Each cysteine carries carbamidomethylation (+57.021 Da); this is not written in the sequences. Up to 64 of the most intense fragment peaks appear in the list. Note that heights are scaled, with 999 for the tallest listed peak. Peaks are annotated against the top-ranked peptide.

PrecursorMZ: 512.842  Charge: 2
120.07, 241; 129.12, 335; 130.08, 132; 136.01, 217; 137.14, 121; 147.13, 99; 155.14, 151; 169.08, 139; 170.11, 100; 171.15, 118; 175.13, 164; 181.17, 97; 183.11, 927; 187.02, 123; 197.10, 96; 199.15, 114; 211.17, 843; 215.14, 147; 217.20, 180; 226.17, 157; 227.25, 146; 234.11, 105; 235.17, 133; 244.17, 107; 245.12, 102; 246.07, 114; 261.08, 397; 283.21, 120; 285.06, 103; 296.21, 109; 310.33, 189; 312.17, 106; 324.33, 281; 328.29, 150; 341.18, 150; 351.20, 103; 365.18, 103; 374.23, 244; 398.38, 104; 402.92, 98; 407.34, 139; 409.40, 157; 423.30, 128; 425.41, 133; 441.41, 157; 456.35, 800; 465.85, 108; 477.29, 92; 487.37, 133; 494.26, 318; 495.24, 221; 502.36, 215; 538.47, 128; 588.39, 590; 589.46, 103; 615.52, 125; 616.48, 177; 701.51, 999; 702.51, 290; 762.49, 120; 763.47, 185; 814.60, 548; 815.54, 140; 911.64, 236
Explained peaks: y1 147.13; y2 261.08; y3 374.23; y4 487.37; y5 588.39; y6 701.51; y7 814.60; y8 911.64; y8^2 456.35; b2 211.17; b3 324.33; b5 538.47; y1-18 129.12; a2 183.11; a3 296.21; y2-17 or y4^2 244.17; y5 M+1 589.46; y6 M+1 702.51; y7 M+1 815.54
Candidate peptides:
  LPIITILNK (almost certain)
PTMs: none; Chemical formula: C49H89N11O12; Theoretical neutral mass: 1023.6692 Da; Share of listed intensity explained: 53%; Bond coverage: 8 of 8; Source protein: ATP-dependent Clp protease ATP-binding subunit ClpX (clpX, P57548); Measured neutral mass: 1023.669 Da; Residues whose order the peaks leave open: none

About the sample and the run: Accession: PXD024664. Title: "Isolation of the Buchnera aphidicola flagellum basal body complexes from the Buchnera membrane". The sample was taken from Buchnera aphidicola str. APS (Acyrthosiphon pisum). Buchnera cells isolated from pea aphids, lysed (lysozyme, EDTA, Triton, DNase), pH 10, 5000g spins, 30,000g pellet in TET buffer; SDS-PAGE bands excised; C18 nanoLC-MS/MS on Orbitrap Fusion, HCD; SEQUEST/Proteome Discoverer. Experimental condition: strain: APS (symbiont of Acyrthosiphon pisum); material: Buchnera cells isolated from pea aphids; host: Acyrthosiphon pisum line LSR1, 4th instar. Peptides were generated by digestion with trypsin. The mass spectrometer was Orbitrap Fusion. The fragment scans are low resolution (about ±0.5 m/z).